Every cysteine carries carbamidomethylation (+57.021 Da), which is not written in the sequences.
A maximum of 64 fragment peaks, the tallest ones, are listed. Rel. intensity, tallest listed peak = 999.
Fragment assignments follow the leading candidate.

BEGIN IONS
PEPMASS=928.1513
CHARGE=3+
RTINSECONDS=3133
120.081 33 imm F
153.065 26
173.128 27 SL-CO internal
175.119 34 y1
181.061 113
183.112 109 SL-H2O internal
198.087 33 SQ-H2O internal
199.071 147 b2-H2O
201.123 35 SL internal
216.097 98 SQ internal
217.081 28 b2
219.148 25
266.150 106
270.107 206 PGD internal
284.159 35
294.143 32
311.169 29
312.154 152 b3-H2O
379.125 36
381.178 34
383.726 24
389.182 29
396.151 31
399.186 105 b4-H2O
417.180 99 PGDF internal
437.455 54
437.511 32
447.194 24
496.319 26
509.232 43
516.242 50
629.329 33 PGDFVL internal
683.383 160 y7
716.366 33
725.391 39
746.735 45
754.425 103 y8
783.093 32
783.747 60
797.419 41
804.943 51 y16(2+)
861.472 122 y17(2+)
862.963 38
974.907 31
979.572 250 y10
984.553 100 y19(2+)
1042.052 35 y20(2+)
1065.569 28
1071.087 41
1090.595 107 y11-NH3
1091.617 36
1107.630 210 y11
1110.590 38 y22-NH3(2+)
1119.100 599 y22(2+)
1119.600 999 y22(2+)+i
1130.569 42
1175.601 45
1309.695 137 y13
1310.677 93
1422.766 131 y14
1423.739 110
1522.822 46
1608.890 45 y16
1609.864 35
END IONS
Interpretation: ESLSQPGDFVLSVLSDQPKAGPGSPLR via the M+1 peak, highly likely
Formula: C122H197N33O41
Matched intensity: 73%
Bonds covered: 13 of 26
Protein: Tyrosine-protein phosphatase non-receptor type 6 (PTPN6, P29350)
Location: 137-163
Taxon: Homo sapiens
Neutral mass: 2781.432 Da (M+1 peak)

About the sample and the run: Sample source (organism): Homo sapiens. The digestion used trypsin. Dissociation method: HCD.